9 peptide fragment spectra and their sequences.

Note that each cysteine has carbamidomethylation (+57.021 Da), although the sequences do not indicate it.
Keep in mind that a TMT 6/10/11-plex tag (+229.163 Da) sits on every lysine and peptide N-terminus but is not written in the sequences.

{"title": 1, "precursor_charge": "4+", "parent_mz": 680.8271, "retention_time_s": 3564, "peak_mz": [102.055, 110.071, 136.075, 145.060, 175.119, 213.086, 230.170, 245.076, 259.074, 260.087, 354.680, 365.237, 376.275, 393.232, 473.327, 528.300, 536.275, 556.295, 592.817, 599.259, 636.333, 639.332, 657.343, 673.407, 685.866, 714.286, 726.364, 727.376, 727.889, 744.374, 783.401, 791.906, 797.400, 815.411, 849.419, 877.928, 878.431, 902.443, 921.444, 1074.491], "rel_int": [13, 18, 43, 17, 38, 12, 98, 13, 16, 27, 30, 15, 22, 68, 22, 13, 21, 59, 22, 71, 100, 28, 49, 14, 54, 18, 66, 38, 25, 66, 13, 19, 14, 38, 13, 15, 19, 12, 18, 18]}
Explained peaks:
y1 +R	175.119
y4 +YCT	599.259
y5 +D	714.286
y6++ +K	536.275
y7++ +L	592.817
y8++ +S	636.333
y9++ +V	685.866
b1 +Y	393.232
b2 +Y	556.295
b3 +T	657.343
b4 +S	744.374
b5 +A	815.411
b6 +S	902.443
b8 +GD	1074.491
b3-H2O	639.332
b4-H2O	726.364
b5-H2O	797.400
a1	365.237
a2	528.300
int(SG)	145.060
int(DE)	245.076
int(SGD)	260.087
int(SLKD)	673.407
E immonium	102.055
Y immonium	136.075
intact tag	230.170
Best candidate: YYTSASGDEM(+15.99)VSLKDYCTR
ID confidence: 99%
Could also be: none found
Observed mass: 2719.279 Da
Stretches of unproven order: G7-D8, E9-M10, Y16-T18

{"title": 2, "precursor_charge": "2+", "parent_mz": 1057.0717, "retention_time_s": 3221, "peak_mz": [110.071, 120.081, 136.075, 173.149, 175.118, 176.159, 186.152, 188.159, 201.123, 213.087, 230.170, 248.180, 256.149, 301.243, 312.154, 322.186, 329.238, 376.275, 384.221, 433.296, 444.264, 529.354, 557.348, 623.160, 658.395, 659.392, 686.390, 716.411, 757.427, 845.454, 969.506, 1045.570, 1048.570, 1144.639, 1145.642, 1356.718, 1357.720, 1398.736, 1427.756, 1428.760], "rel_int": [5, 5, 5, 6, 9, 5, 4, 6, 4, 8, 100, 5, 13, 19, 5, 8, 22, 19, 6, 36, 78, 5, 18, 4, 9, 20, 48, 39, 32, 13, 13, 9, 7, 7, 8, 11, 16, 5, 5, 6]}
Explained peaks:
y1 +K	376.275
y2 +G	433.296
y4 +PE	659.392
y5 +G	716.411
y6 +E	845.454
y8 +SI	1045.570
y9 +V	1144.639
y11 +PD	1356.718
y12 +A	1427.756
b1 +V	329.238
b2 +D	444.264
b3 +I	557.348
b4 +E	686.390
b5 +A	757.427
b7 +PD	969.506
a1	301.243
a3	529.354
a4	658.395
int(SI)	201.123
int(PD)	213.087
int(PDV)	312.154
intact tag	230.170
y9 iso1	1145.642
y11 iso1	1357.720
y12 iso1	1428.760
Best candidate: VDIEAPDVSIEGPEGK
ID confidence: 99%
Could also be: none found
Observed mass: 2112.129 Da
Stretches of unproven order: P6-D7, S9-I10, P13-E14

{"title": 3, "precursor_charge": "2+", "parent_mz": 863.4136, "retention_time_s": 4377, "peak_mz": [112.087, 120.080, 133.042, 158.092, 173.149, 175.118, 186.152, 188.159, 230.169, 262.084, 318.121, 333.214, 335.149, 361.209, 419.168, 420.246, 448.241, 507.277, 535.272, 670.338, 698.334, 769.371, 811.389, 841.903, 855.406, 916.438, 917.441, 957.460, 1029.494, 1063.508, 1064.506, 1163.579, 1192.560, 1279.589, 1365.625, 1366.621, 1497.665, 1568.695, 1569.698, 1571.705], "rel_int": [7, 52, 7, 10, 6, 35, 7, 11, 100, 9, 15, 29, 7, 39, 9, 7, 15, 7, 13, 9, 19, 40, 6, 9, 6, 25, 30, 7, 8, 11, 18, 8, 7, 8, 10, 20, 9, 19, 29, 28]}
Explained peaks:
y1 +R	175.118
y2 +C	335.149
y7	957.460
y11	1365.625
b1 +M	361.209
b2 +S	448.241
b3 +S	535.272
b4 +Y	698.334
b5 +A	769.371
b6 +F	916.438
b7 +F	1063.508
y1-NH3	158.092
y2-NH3	318.121
y3-NH3	419.168
a1	333.214
a2	420.246
a3	507.277
a4	670.338
int(TC)	262.084
R-NH3 immonium	112.087
F immonium	120.080
C(cam) immonium	133.042
intact tag	230.169
Best candidate: MSSYAFFVQTCR
ID confidence: 99%
Could also be: none found
Observed mass: 1724.813 Da
Stretches of unproven order: V8-T10

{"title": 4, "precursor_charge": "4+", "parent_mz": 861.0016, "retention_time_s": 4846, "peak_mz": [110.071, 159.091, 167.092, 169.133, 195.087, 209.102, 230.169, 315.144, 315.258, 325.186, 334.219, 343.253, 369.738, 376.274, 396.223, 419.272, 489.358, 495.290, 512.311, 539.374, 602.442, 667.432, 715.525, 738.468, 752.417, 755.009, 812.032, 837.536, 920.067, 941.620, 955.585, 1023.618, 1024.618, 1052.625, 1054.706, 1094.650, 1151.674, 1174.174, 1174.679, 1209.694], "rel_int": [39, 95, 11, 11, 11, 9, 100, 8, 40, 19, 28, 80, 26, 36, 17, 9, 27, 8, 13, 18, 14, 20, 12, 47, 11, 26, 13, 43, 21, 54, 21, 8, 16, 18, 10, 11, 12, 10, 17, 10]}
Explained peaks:
y1 +K	376.274
y2 +L	489.358
y3 +L	602.442
y4 +L	715.525
y6 +PE	941.620
y7 +L	1054.706
y9++ +PK	755.009
y10++ +N	812.032
y12++ +SE	920.067
y13++ +A	955.585
y15++ +GH	1052.625
y17++ +GW	1174.174
y18++ +A	1209.694
b1 +I	343.253
b3 +PV	539.374
b4 +Q	667.432
b5 +A	738.468
b6 +V	837.536
b7 +W	1023.618
b8 +A	1094.650
b9 +G	1151.674
a1	315.258
int(GH-CO)	167.092
int(GH)	195.087
int(HA)	209.102
int(WAG)	315.144
int(PVQ)	325.186
int(PVQA)	396.223
int(PVQAV)	495.290
H immonium	110.071
W immonium	159.091
intact tag	230.169
y17++ iso1	1174.679
Best candidate: IPVQAVWAGWGHASENPKLPELLLK
ID confidence: 99%
Could also be: none found
Observed mass: 3439.977 Da
Stretches of unproven order: P2-V3, G11-H12, S14-E15, P17-K18, P20-E21

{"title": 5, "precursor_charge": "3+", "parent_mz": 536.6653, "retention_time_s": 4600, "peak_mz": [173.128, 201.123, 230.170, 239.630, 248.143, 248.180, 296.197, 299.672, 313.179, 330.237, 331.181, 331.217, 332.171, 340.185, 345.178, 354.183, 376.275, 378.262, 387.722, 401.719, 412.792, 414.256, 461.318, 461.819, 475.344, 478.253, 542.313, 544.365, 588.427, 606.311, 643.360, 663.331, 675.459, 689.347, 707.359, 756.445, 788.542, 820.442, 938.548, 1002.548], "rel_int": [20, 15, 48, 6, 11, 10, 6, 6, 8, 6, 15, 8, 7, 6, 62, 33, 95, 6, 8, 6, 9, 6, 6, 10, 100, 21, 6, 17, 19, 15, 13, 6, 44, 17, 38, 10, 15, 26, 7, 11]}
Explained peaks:
y1 +K	376.275
y2 +V	475.344
y3 +L	588.427
y4 +S	675.459
y5 +L	788.542
b1 +T	331.217
b2 +M(+15.99)	478.253
b3 +Q	606.311
b4 +T	707.359
b5 +L	820.442
b2-CH4SO	414.256
b3-CH4SO	542.313
b4-CH4SO	643.360
b4-H2O	689.347
b5-CH4SO	756.445
b7-H2O	1002.548
int(LS-CO)	173.128
int(LS)	201.123
intact tag	230.170
Best candidate: TM(+15.99)QTLLSLVK
ID confidence: 99%
Could also be: none found
Observed mass: 1606.974 Da
Stretches of unproven order: none

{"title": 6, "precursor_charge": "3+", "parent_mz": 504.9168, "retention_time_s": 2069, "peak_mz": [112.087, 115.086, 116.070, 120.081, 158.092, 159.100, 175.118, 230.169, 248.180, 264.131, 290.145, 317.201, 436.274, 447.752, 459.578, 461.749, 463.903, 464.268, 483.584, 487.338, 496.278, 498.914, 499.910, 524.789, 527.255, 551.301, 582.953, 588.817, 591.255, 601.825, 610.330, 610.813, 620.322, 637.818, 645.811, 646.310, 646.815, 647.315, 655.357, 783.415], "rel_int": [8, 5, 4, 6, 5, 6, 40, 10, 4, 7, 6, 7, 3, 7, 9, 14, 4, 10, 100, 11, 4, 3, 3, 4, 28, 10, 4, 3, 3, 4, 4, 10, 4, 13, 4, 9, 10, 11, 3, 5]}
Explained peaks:
y1 +R	175.118
y2 +D	290.145
y5 +PGM(+15.99)	591.255
b1 +S	317.201
b2 +F	464.268
b3 +S	551.301
b6++ +SQR	461.749
y1-NH3	158.092
y5-CH4SO	527.255
b4-H2O	620.322
a2	436.274
prec-CH4SO+++	483.584
prec-H2O+++	498.914
R-NH3 immonium	112.087
F immonium	120.081
intact tag	230.169
Best candidate: SFSSQRPGM(+15.99)DR
ID confidence: 99%
Could also be: none found
Observed mass: 1511.729 Da
Stretches of unproven order: S4-R6, P7-M9

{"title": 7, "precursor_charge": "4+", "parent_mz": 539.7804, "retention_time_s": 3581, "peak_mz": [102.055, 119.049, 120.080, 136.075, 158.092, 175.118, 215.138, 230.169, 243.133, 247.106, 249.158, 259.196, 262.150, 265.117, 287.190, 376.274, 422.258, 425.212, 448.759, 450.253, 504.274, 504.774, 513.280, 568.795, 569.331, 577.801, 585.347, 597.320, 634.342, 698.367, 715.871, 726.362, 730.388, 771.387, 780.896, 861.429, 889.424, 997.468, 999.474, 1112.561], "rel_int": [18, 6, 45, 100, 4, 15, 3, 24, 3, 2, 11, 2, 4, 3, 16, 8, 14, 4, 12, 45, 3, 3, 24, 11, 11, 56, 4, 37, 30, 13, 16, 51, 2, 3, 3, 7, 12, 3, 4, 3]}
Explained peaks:
y1 +R	175.118
y2 +S	262.150
y3 +Y	425.212
y5++ +NK	448.759
y6++ +E	513.280
y7++ +E	577.801
y8++ +I	634.342
y9++ +Y	715.871
b1 +G	287.190
b2 +Y	450.253
b3 +F	597.320
b4 +E	726.362
b5 +Y	889.424
y1-NH3	158.092
y6-H2O++	504.274
y7-H2O++	568.795
y10-H2O++	771.387
a1	259.196
a2	422.258
a3	569.331
a4	698.367
a5	861.429
int(IE-CO)	215.138
int(IE)	243.133
int(EENK)	730.388
E immonium	102.055
F immonium	120.080
Y immonium	136.075
intact tag	230.169
y6-H2O++ iso1	504.774
Best candidate: GYFEYIEENKYSR
ID confidence: 99%
Could also be: none found
Observed mass: 2155.092 Da
Stretches of unproven order: N9-K10

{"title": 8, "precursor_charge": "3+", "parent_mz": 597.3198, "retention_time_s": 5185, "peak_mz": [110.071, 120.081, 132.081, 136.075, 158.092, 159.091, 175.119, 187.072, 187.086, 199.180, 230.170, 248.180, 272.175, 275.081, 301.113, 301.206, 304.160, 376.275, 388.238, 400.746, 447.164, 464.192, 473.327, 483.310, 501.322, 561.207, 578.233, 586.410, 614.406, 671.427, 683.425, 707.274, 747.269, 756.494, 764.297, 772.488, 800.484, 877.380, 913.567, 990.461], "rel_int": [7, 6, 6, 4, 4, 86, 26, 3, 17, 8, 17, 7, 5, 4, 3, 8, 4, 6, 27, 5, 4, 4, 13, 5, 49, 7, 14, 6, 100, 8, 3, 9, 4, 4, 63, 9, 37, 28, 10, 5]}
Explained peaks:
y1 +R	175.119
y2 +E	304.160
y3 +C	464.192
y4 +N	578.233
y5 +E	707.274
y6 +G	764.297
y7 +I	877.380
y8 +L	990.461
b1 +A	301.206
b2 +S	388.238
b3 +I	501.322
b4 +L	614.406
b5 +W	800.484
b6 +L	913.567
y1-NH3	158.092
y3-NH3	447.164
y4-NH3	561.207
y6-NH3	747.269
b3-H2O	483.310
a3	473.327
a4	586.410
a5	772.488
int(GE)	187.072
int(NC)	275.081
int(GEN)	301.113
W immonium	159.091
intact tag	230.170
Best candidate: ASILWLIGENCER
ID confidence: 99%
Could also be: none found
Observed mass: 1788.938 Da
Stretches of unproven order: none

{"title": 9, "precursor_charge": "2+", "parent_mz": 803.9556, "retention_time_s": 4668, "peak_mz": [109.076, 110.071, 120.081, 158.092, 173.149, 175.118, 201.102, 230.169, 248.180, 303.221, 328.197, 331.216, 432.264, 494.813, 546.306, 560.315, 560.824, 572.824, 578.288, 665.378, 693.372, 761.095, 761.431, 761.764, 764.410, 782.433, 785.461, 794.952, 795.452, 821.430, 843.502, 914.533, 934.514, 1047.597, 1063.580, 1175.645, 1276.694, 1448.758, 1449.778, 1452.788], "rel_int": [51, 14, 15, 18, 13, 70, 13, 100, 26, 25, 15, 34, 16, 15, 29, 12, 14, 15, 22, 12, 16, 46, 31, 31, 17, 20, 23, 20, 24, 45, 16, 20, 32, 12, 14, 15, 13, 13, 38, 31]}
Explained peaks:
y1 +R	175.118
y5	560.315
y8 +GIL	843.502
y9 +A	914.533
y11 +NF	1175.645
y12 +T	1276.694
b1 +T	331.216
b2 +T	432.264
b3 +N	546.306
b4 +F	693.372
b5 +A	764.410
b6 +G	821.430
b7 +I	934.514
b8 +L	1047.597
y1-NH3	158.092
y3-NH3	328.197
a1	303.221
a4	665.378
prec-H2O++	794.952
F immonium	120.081
intact tag	230.169
prec-H2O++ iso1	795.452
Best candidate: TTNFAGILSQGLR
ID confidence: 99%
Could also be: none found
Observed mass: 1605.897 Da
Stretches of unproven order: S9-L12

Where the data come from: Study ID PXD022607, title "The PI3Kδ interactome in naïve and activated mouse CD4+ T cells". The material is from Mus musculus. Recorded for this sample: material: CD4+ T cell blasts; extract: streptavidin affinity purification; mixed: p110δ-AviTag vs control pull-down, unstimulated vs TCR-stimulated. Cleaved with trypsin. Tandem mass spectra were obtained on Q Exactive Plus by means of HCD fragmentation.